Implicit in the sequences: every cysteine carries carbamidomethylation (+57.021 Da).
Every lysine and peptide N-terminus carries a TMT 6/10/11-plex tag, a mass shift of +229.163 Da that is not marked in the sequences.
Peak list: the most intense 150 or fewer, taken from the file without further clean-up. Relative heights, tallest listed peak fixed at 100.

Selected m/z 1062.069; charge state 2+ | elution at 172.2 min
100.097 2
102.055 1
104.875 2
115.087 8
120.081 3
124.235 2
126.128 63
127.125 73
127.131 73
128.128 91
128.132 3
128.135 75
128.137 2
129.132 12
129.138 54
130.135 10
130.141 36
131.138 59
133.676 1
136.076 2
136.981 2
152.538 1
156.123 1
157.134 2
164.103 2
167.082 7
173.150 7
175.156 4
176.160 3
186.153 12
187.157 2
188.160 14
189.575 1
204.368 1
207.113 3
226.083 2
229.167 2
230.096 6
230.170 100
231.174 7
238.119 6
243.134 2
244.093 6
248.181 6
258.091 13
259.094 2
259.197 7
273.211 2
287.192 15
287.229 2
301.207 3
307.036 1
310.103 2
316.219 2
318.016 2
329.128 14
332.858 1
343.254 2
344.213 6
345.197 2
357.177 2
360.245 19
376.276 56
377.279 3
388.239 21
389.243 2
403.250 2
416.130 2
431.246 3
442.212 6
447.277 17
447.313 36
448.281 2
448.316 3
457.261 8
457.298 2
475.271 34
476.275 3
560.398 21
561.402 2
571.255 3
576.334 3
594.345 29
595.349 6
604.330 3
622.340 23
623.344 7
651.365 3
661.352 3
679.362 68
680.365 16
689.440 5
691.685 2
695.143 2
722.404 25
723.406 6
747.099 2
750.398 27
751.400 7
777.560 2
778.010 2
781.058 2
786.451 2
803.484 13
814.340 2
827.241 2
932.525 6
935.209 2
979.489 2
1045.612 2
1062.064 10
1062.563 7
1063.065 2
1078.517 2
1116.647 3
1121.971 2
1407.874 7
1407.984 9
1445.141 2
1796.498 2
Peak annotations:
230.170: intact tag
128.128: reporter
128.135: reporter
127.131: reporter
127.125: reporter
679.362: b(5)
126.128: reporter
131.138: reporter
376.276: y(1)
129.138: reporter
130.141: reporter
447.313: y(2)
475.271: b(3)
594.345: a(4)
750.398: b(6)
722.404: a(6)
622.340: b(4)
388.239: b(2)
560.398: y(3)
360.245: a(2)
447.277: a(3)
680.365: b(5) 13C
287.192: b(1)
329.128: int APC
803.484: y(5)
258.091: int PC
129.132: reporter
1062.064: parent^2
130.135: reporter
457.261: b(3)-H2O
1062.563: parent^2 13C
751.400: b(6) 13C
259.197: a(1)
231.174: intact tag 13C
623.344: b(4) 13C
230.096: int PC-CO
244.093: int EN
442.212: int PCAL
595.349: a(4) 13C
723.406: a(6) 13C
932.525: y(6)
689.440: y(4)
571.255: int PCALE
604.330: b(4)-H2O
448.316: y(2) 13C
120.081: immonium F
651.365: a(5)
476.275: b(3) 13C
128.132: reporter
377.279: y(1) 13C
661.352: b(5)-H2O
1116.647: y(8)
128.137: reporter
389.243: b(2) 13C
357.177: int LEN
1078.517: b(9)
561.402: y(3) 13C
1063.065: parent^2 13C2
243.134: int LE
1045.612: y(7)
448.281: a(3) 13C
226.083: int EN-H2O
786.451: y(5)-NH3
259.094: int PC 13C
102.055: immonium E
Candidate: GTSFGAPCALENELAK, probability 0.99
Mods: only the fixed ones; Molecular formula: C87[13C]8H153N21[15N]2O29S; Calculated mass: 2122.1134 Da; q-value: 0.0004; Neutral mass: 2122.123 Da; Residues the ladder does not order: P7-C8

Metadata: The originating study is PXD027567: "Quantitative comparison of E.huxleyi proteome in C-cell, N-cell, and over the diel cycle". Derived from Emiliania huxleyi. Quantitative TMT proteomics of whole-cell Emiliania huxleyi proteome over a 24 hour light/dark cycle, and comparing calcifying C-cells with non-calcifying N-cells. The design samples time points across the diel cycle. Enzymatic digestion was performed using trypsin. Which instrument and fragmentation? Q Exactive HF and HCD.